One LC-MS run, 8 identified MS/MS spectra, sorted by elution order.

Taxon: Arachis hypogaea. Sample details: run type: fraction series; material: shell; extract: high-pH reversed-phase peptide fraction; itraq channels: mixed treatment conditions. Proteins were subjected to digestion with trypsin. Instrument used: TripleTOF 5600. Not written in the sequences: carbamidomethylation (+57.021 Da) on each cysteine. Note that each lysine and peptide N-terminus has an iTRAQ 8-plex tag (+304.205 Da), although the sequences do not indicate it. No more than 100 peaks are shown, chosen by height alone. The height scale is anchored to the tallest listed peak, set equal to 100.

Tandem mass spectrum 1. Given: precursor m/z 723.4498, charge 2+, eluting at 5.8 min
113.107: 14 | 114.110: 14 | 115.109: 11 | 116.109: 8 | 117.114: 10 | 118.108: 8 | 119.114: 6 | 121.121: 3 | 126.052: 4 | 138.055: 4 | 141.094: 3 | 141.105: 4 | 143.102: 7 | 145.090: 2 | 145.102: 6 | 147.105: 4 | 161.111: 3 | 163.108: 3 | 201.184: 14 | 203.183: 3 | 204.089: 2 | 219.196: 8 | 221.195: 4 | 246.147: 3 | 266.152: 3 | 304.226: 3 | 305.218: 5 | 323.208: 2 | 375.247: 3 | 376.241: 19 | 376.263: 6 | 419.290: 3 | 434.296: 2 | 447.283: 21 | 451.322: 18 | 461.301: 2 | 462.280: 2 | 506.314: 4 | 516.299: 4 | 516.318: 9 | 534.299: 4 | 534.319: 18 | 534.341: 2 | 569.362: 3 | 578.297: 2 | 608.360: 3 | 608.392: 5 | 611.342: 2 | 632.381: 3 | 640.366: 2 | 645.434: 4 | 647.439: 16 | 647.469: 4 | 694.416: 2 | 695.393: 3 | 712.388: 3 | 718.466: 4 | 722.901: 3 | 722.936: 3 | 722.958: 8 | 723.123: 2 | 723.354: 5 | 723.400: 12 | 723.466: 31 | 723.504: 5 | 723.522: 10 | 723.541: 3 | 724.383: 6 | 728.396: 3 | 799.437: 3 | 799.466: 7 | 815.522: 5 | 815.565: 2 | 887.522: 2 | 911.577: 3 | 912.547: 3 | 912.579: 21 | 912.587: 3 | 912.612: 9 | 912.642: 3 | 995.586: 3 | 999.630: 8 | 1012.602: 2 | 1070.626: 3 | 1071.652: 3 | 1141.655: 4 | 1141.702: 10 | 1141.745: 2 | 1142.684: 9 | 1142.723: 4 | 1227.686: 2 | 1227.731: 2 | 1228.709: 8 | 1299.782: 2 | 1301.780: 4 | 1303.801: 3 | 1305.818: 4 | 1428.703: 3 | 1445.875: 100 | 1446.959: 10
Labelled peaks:
* 451.322 = y1 +K
* 647.439 = y3 +PV
* 718.466 = y4 +A
* 815.522 = y5 +P
* 912.579 = y6 +P
* 999.630 = y7 +S
* 447.283 = b2 +AA
* 534.319 = b3 +S
* 799.466 = b6 +PPA
* 995.586 = b8 +PV
* 434.296 = y1-NH3
* 516.299 = b3-H2O
* 419.290 = a2
* 506.314 = a3
* 266.152 = int(PPA)
* 113.107 = tag reporter
* 114.110 = tag reporter
* 115.109 = tag reporter
* 116.109 = tag reporter
* 117.114 = tag reporter
* 118.108 = tag reporter
* 119.114 = tag reporter
* 121.121 = tag reporter
Candidate: AASPPAPVK
Estimated confidence: 0.99
Chemical formula: C52[13C]14H112N16[15N]2O17 | Share of listed intensity explained: 32%

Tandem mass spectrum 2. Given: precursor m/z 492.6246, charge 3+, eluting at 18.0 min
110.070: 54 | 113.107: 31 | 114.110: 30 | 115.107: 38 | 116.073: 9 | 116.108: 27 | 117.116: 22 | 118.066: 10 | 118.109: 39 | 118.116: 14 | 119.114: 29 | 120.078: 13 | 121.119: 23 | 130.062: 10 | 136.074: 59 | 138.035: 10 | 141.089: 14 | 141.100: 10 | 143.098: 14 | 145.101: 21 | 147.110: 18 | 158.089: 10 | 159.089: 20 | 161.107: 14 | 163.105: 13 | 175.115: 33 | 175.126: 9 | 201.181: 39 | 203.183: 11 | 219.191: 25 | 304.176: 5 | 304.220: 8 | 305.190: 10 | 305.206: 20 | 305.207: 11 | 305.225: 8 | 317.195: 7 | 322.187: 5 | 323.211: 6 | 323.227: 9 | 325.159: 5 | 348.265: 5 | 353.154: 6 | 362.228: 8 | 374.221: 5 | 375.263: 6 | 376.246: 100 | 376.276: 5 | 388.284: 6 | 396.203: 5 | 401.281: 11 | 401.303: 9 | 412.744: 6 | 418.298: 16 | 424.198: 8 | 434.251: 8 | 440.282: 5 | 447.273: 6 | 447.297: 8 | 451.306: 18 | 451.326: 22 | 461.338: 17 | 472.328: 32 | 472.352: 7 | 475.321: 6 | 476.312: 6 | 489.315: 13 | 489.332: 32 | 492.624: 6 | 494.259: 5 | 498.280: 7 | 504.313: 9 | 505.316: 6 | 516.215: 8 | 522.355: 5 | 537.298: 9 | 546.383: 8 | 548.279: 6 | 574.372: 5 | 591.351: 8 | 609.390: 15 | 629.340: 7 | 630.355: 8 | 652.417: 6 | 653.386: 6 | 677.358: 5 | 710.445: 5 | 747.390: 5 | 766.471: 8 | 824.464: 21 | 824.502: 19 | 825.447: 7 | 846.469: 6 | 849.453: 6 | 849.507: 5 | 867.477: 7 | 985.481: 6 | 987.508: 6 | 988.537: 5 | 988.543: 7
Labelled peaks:
* 175.115 = y1 +R
* 401.281 = y3 +LL
* 472.328 = y4 +A
* 609.390 = y5 +H
* 305.190 = y5++
* 710.445 = y6 +T
* 824.464 = y8 +GG
* 412.744 = y8++
* 987.508 = y9 +Y
* 494.259 = y9++
* 376.246 = b1 +A
* 489.332 = b2 +L
* 867.477 = b6
* 158.089 = y1-NH3
* 849.453 = b6-H2O
* 461.338 = a2
* 492.624 = prec+++
* 353.154 = int(GGTH)
* 110.070 = imm. H
* 136.074 = imm. Y
* 305.207 = whole tag
* 113.107 = tag reporter
* 114.110 = tag reporter
* 115.107 = tag reporter
* 116.108 = tag reporter
* 117.116 = tag reporter
* 118.109 = tag reporter
* 118.116 = tag reporter
* 119.114 = tag reporter
* 121.119 = tag reporter
Candidate: ALYGGTHALLR
Estimated confidence: 0.99
Chemical formula: C60[13C]7H110N19[15N]O17 | Share of listed intensity explained: 51% | Protein match: Methionine gamma-lyase (Ahy_B09g097316, A0A444XPF7) | Protein positions: 141-151 | Protein's organism: Arachis hypogaea

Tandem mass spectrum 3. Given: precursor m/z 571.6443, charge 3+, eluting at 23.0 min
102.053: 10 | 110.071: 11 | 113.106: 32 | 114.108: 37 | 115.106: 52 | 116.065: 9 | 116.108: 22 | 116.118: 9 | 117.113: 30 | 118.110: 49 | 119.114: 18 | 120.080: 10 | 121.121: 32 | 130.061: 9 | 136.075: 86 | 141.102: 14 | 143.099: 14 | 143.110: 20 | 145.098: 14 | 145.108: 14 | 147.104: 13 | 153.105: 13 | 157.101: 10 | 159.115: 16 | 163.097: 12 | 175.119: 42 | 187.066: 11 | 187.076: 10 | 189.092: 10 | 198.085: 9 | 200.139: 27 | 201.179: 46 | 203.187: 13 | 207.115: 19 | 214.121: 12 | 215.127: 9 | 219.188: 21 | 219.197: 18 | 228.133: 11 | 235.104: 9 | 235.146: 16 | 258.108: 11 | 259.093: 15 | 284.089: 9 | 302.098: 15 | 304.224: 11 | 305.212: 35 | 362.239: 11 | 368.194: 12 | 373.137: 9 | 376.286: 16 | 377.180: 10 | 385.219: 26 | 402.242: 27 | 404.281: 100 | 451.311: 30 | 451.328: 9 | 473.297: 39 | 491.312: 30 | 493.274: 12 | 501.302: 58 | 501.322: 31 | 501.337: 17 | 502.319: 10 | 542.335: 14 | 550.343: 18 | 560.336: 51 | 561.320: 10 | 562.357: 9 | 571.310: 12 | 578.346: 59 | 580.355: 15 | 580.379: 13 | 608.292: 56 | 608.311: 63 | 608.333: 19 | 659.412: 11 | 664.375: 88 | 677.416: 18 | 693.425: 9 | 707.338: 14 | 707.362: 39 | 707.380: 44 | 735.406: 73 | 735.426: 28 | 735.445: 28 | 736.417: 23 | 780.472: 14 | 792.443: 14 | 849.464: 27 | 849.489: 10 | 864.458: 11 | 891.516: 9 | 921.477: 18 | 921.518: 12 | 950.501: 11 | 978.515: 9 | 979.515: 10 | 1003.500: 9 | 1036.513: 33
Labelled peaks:
* 175.119 = y1 +R
* 402.242 = y3 +NI
* 501.322 = y4 +V
* 664.375 = y5 +Y
* 735.406 = y6 +A
* 864.458 = y7 +E
* 921.477 = y8 +G
* 1036.513 = y9 +D
* 404.281 = b1 +V
* 491.312 = b2 +S
* 578.346 = b3 +S
* 677.416 = b4 +V
* 792.443 = b5 +D
* 849.464 = b6 +G
* 978.515 = b7 +E
* 385.219 = y3-NH3
* 473.297 = b2-H2O
* 560.336 = b3-H2O
* 659.412 = b4-H2O
* 376.286 = a1
* 550.343 = a3
* 200.139 = int(NI-CO)
* 228.133 = int(NI)
* 258.108 = int(GEA)
* 284.089 = int(DGE-H2O)
* 302.098 = int(DGE)
* 373.137 = int(DGEA)
* 377.180 = int(YVN)
* 102.053 = imm. E
* 136.075 = imm. Y
* 305.212 = whole tag
* 113.106 = tag reporter
* 114.108 = tag reporter
* 115.106 = tag reporter
* 116.108 = tag reporter
* 116.118 = tag reporter
* 117.113 = tag reporter
* 118.110 = tag reporter
* 119.114 = tag reporter
* 121.121 = tag reporter
* 979.515 = b7 M+1
Candidate: VSSVDGEAYVNIR
Estimated confidence: 0.99
Chemical formula: C67[13C]7H121N20[15N]O25 | Share of listed intensity explained: 55%

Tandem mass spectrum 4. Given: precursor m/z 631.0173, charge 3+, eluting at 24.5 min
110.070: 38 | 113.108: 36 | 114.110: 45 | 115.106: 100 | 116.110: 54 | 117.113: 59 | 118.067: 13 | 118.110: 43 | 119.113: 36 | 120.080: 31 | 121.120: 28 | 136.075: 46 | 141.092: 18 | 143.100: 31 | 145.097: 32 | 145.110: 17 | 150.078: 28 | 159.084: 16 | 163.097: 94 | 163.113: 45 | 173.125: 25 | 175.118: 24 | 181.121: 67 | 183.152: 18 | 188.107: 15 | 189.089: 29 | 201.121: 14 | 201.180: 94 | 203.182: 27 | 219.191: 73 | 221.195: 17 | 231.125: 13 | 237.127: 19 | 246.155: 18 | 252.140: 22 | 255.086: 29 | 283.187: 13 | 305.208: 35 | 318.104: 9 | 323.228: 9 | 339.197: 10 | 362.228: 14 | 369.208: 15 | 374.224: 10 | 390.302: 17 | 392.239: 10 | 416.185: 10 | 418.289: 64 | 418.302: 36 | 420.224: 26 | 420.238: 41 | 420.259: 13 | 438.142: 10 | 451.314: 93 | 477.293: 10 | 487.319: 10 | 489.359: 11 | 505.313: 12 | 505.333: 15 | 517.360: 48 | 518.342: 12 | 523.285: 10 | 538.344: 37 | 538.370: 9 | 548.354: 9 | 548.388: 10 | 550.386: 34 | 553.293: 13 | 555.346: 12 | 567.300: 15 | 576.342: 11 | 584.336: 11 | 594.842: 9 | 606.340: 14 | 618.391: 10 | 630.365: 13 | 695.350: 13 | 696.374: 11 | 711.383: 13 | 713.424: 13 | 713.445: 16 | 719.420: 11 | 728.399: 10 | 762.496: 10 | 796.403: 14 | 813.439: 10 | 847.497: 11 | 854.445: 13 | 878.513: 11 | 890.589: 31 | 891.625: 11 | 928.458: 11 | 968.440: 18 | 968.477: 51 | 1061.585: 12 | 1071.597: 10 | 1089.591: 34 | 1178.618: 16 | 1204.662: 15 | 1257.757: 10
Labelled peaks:
* 451.314 = y1 +K
* 550.386 = y2 +V
* 713.445 = y3 +Y
* 420.238 = b1 +D
* 567.300 = b2 +F
* 695.350 = b3 +Q
* 796.403 = b4 +T
* 968.477 = b6 +GD
* 1178.618 = b8 +PL
* 392.239 = a1
* 136.075 = imm. Y
* 113.108 = tag reporter
* 114.110 = tag reporter
* 115.106 = tag reporter
* 116.110 = tag reporter
* 117.113 = tag reporter
* 118.110 = tag reporter
* 119.113 = tag reporter
* 121.120 = tag reporter
Candidate: DFQTGDPLYVK
Estimated confidence: 0.99
Chemical formula: C73[13C]14H135N19[15N]2O25 | Share of listed intensity explained: 31%

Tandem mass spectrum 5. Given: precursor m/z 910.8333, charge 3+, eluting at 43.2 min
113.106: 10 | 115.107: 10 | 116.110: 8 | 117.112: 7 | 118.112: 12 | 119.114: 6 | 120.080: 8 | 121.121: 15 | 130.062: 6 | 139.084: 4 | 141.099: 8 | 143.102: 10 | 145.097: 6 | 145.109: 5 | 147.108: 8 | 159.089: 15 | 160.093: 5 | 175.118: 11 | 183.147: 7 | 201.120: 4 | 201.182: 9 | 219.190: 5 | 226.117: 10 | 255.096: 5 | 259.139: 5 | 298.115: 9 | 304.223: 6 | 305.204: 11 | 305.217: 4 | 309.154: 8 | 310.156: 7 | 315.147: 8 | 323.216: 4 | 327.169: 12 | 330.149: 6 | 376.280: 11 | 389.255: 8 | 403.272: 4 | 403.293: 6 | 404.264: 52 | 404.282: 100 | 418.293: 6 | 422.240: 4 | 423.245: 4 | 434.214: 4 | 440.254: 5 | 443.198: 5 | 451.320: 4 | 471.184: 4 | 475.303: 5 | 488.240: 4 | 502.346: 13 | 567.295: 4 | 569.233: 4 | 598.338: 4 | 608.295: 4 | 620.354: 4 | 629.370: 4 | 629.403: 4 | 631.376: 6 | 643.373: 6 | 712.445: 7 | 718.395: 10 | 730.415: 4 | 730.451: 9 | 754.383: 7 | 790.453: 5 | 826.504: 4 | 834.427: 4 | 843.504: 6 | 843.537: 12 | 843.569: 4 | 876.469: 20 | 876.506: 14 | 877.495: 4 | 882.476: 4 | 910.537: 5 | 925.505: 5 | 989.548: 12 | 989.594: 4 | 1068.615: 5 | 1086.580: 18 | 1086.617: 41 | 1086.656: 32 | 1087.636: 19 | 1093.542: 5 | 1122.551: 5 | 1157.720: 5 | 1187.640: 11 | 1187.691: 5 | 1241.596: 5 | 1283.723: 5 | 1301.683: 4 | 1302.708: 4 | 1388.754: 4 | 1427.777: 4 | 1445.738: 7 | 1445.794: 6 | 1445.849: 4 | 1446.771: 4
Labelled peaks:
* 175.118 = y1 +R
* 389.255 = y3 +IT
* 631.376 = y5 +EI
* 718.395 = y6 +S
* 876.469 = y8 +SA
* 989.548 = y9 +L
* 1086.617 = y10 +P
* 1187.640 = y11 +T
* 1301.683 = y12 +N
* 1388.754 = y13 +S
* 1445.738 = y14 +G
* 404.282 = b1 +V
* 629.403 = b3 +PQ
* 730.451 = b4 +T
* 843.537 = b5 +I
* 259.139 = y2-NH3
* 1068.615 = y10-H2O
* 1427.777 = y14-H2O
* 826.504 = b5-NH3
* 376.280 = a1
* 309.154 = int(PQT-H2O)
* 327.169 = int(PQT)
* 440.254 = int(PQTI)
* 754.383 = int(PQTIWQ)
* 159.089 = imm. W
* 113.106 = tag reporter
* 115.107 = tag reporter
* 116.110 = tag reporter
* 117.112 = tag reporter
* 118.112 = tag reporter
* 119.114 = tag reporter
* 121.121 = tag reporter
Candidate: VPQTIWQQGSNTPLSASEIITR
Estimated confidence: 0.99
Chemical formula: C113[13C]7H196N33[15N]O38 | Share of listed intensity explained: 46% | Protein match: O-methyltransferase domain-containing protein (Ahy_B10g104423, A0A444X5Q8) | Protein positions: 42-63 | Protein's organism: Arachis hypogaea

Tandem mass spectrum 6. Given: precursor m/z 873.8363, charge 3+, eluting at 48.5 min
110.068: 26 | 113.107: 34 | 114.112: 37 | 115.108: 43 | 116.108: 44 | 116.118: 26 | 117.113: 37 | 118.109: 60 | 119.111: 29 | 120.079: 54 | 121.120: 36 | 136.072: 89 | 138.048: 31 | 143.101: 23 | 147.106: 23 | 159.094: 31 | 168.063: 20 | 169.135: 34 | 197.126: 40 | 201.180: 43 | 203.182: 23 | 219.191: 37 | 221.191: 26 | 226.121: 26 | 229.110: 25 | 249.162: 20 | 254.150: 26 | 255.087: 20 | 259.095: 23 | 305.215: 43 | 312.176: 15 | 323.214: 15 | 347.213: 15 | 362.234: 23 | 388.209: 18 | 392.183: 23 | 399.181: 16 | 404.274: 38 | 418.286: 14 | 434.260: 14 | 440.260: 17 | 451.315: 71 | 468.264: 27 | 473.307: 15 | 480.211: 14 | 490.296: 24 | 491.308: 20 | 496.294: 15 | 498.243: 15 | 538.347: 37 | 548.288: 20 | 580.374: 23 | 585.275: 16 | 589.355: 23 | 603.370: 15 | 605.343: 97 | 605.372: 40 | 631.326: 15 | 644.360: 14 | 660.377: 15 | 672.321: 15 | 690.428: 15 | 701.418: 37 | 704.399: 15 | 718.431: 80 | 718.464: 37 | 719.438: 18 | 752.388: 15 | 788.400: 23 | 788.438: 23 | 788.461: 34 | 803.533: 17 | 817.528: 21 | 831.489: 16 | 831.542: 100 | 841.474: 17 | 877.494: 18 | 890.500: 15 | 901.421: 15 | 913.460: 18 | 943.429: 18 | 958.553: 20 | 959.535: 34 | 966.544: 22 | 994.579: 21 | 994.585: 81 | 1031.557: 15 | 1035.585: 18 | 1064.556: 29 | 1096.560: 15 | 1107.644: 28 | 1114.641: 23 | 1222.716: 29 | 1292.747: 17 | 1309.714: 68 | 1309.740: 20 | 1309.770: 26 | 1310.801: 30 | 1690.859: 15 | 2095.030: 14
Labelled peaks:
* 451.315 = y1 +K
* 538.347 = y2 +S
* 701.418 = y3 +Y
* 788.438 = y4 +S
* 958.553 = y6 +GL
* 1114.641 = y8 +GV
* 404.274 = b1 +V
* 491.308 = b2 +S
* 605.343 = b3 +N
* 718.431 = b4 +I
* 994.585 = b6 +IY
* 1222.716 = b8 +LD
* 1309.740 = b9 +S
* 1292.747 = y10-H2O
* 473.307 = b2-H2O
* 254.150 = int(PVG)
* 392.183 = int(YLD)
* 113.107 = tag reporter
* 114.112 = tag reporter
* 115.108 = tag reporter
* 116.108 = tag reporter
* 116.118 = tag reporter
* 117.113 = tag reporter
* 118.109 = tag reporter
* 119.111 = tag reporter
* 121.120 = tag reporter
* 719.438 = b4 M+1
Candidate: VSNIIYLDSPVGVGLSYSK
Estimated confidence: 0.99
Chemical formula: C106[13C]14H195N27[15N]2O35 | Share of listed intensity explained: 36% | Protein match: Carboxypeptidase (Ahy_A04g018024, A0A445DCQ1) | Protein positions: 131-149 | Protein's organism: Arachis hypogaea

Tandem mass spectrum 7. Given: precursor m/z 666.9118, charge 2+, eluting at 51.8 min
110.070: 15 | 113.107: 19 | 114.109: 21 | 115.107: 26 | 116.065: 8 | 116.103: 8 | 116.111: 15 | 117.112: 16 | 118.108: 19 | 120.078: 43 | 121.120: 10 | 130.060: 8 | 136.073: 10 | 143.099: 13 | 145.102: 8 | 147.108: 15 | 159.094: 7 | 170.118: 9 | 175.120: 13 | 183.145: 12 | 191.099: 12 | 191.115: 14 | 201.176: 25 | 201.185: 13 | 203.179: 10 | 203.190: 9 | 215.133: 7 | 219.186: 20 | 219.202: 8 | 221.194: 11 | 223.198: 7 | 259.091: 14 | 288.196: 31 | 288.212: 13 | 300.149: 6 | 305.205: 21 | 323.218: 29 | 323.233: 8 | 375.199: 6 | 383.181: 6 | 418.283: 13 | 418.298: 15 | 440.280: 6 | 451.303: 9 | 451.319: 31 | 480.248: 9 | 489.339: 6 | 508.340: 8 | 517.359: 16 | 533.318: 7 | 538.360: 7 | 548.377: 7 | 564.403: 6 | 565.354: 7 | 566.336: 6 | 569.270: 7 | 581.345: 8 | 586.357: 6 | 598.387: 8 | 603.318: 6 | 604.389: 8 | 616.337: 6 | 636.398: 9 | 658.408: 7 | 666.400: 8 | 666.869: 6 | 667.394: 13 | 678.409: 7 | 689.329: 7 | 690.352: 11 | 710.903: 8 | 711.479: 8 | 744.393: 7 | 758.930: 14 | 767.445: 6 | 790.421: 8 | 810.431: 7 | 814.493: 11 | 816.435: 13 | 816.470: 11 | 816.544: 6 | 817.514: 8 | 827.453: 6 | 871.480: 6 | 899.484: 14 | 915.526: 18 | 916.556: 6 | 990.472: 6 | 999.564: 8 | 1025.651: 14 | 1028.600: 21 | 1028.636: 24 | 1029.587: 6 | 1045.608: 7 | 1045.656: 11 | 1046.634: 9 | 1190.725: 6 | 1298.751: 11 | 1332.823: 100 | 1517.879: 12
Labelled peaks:
* 175.120 = y1 +R
* 616.337 = y5
* 816.470 = y7 +SL
* 915.526 = y8 +V
* 418.298 = b1 +L
* 517.359 = b2 +V
* 604.389 = b3 +S
* 816.544 = b5 +LV
* 1045.608 = b7 +ND
* 1028.600 = b7-NH3
* 658.408 = prec-NH3++
* 113.107 = tag reporter
* 114.109 = tag reporter
* 115.107 = tag reporter
* 116.103 = tag reporter
* 116.111 = tag reporter
* 117.112 = tag reporter
* 118.108 = tag reporter
* 121.120 = tag reporter
Candidate: LVSLVNDLR
Estimated confidence: 0.90
Chemical formula: C52[13C]7H105N16[15N]O17 | Share of listed intensity explained: 21%

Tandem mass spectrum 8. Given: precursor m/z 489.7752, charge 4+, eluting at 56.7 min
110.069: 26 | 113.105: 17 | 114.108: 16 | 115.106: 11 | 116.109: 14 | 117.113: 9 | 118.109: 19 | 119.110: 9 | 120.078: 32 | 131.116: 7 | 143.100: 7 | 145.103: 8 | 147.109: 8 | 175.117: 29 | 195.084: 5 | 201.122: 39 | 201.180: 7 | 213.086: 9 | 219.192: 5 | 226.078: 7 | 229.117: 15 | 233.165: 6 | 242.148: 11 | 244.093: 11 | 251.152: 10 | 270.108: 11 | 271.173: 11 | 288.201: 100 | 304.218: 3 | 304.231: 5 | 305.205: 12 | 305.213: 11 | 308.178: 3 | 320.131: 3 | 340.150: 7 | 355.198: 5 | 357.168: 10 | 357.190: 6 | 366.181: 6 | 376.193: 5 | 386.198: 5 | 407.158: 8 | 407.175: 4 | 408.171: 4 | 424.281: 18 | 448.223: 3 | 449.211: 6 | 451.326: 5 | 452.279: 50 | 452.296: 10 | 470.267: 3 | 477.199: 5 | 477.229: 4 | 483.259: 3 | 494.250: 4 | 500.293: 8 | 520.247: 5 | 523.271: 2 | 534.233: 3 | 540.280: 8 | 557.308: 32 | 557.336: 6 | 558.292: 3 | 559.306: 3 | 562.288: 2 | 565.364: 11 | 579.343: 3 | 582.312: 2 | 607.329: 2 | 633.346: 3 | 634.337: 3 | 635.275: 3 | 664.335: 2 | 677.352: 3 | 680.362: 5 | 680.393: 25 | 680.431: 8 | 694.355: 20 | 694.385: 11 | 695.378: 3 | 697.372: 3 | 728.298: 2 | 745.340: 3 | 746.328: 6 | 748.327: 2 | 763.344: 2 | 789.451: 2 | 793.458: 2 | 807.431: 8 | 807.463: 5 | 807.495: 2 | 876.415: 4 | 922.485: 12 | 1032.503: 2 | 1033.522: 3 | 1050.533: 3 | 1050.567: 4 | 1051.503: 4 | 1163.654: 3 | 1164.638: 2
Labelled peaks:
* 175.117 = y1 +R
* 288.201 = y2 +I
* 557.308 = y5 +GPD
* 694.355 = y6 +H
* 807.431 = y7 +L
* 922.485 = y8 +D
* 1050.533 = y9 +Q
* 582.312 = y10++ +L
* 452.279 = b1 +F
* 565.364 = b2 +L
* 680.393 = b3 +D
* 271.173 = y2-NH3
* 386.198 = y3-NH3
* 483.259 = y4-NH3
* 540.280 = y5-NH3
* 789.451 = y7-H2O
* 1032.503 = y9-H2O
* 1033.522 = y9-NH3
* 424.281 = a1
* 201.122 = int(LD-CO)
* 213.086 = int(PD)
* 229.117 = int(LD)
* 242.148 = int(LQ)
* 244.093 = int(QD)
* 251.152 = int(LH)
* 270.108 = int(GPD)
* 110.069 = imm. H
* 305.213 = whole tag
* 113.105 = tag reporter
* 114.108 = tag reporter
* 115.106 = tag reporter
* 116.109 = tag reporter
* 117.113 = tag reporter
* 118.109 = tag reporter
* 119.110 = tag reporter
Candidate: FLDILQDLHGPDIR
Estimated confidence: 0.99
Chemical formula: C82[13C]7H142N23[15N]O25 | Share of listed intensity explained: 63% | Protein match: phosphoenolpyruvate carboxylase (Ahy_A03g015094, A0A445DZI7) | Protein positions: 41-54 | Protein's organism: Arachis hypogaea